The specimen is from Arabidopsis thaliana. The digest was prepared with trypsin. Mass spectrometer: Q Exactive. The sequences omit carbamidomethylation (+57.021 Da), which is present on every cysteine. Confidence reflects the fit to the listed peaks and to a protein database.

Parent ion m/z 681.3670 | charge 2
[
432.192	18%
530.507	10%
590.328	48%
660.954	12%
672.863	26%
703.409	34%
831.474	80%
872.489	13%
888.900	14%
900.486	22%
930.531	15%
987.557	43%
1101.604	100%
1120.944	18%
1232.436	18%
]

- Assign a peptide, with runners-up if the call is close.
  M[+15.9949]LNGVQLGGTTVR
Conf.: 99%
Close rivals: n/a

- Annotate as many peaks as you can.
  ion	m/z
b4	432.19
y6	590.33
p-NH3²⁺	672.86
y7	703.41
y8	831.47
y9	930.53
y10	987.56
y11	1101.60

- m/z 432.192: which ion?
  mz=432.192; ion=b4; description=the first 4 residues (MLNG), charge 1+